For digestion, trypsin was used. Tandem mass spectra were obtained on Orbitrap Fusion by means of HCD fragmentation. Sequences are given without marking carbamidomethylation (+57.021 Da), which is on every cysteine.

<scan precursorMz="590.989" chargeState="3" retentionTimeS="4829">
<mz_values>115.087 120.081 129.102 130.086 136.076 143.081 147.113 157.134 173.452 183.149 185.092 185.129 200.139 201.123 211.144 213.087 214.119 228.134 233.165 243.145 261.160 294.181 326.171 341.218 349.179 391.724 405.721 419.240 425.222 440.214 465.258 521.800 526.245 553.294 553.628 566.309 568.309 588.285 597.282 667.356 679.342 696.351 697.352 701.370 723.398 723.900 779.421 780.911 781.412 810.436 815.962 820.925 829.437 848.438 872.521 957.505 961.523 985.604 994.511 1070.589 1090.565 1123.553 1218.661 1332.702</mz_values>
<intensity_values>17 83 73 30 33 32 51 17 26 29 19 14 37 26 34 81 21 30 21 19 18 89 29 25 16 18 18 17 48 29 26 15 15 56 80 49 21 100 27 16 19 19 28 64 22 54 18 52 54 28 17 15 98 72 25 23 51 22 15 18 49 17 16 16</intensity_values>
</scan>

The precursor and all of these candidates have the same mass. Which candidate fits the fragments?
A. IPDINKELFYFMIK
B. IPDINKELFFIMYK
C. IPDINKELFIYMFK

C fits best.

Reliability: 99%
Interpreted peaks: imm. F 120.081 | y(1)-H2O 129.102 | y(1)-NH3 130.086 | imm. Y 136.076 | y(1) 147.113 | a(2) 183.149 | int(PD-CO) 185.092 | int(IN-CO) 200.139 | b(2) 211.144 | int(PD) 213.087 | int(IN) 228.134 | int(LF-CO) 233.165 | int(NK) 243.145 | int(LF) 261.160 | y(2) 294.181 | b(3) 326.171 | b(7)++ 405.721 | y(3) 425.222 | int(PDIN) 440.214 | b(5) 553.294 | int(PDINK) 568.309 | y(4) 588.285 | int(PDINKE) 697.352 | y(5) 701.370 | y(11)++ 723.398 | y(12)++ 780.911 | y(12)++ isotope 781.412 | b(7) 810.436 | y(13)-NH3++ 820.925 | y(13)++ 829.437 | y(6) 848.438 | y(7) 961.523 | b(9) 1070.589 | y(8) 1090.565 | y(9) 1218.661 | y(10) 1332.702